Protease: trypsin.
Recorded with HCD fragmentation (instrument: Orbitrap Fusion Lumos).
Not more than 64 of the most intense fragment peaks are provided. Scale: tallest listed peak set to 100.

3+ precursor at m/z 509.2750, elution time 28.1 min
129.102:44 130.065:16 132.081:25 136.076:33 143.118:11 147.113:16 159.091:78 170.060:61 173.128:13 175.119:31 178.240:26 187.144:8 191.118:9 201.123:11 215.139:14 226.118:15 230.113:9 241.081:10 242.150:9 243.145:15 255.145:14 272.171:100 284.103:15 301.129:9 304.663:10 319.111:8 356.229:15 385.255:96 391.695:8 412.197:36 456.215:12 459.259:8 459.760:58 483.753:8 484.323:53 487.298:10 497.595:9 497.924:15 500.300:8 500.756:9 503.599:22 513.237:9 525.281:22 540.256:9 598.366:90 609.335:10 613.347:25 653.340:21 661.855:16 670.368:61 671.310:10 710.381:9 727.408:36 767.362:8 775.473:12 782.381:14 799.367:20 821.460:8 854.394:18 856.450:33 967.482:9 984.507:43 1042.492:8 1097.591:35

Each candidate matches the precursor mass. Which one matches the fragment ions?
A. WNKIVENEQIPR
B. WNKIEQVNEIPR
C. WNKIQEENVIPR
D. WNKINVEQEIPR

It's C: WNKIQEENVIPR. Ion types: b and y; matched: 8 for A, 9 for B, 13 for C and 8 for D.

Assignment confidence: 0.99
Matched peaks: 159.091 (immonium W), 175.119 (y1), 242.150 (IQ internal), 243.145 (NK internal), 255.145 (y2-NH3), 272.171 (y2), 284.103 (b2-NH3), 301.129 (b2), 356.229 (NKI internal), 385.255 (y3), 391.695 (b6-NH3++), 412.197 (b3-NH3), 456.215 (b7-NH3++), 483.753 (y8-H2O++), 484.323 (y4), 503.599 (precursor-NH3+++), 513.237 (b8-NH3++), 525.281 (b4-NH3), 598.366 (y5), 613.347 (y10++), 653.340 (b5-NH3), 661.855 (y11-NH3++), 670.368 (b5), 710.381 (y6-NH3), 727.408 (y6), 782.381 (b6-NH3), 856.450 (y7), 967.482 (y8-NH3), 984.507 (y8), 1042.492 (b8), 1097.591 (y9)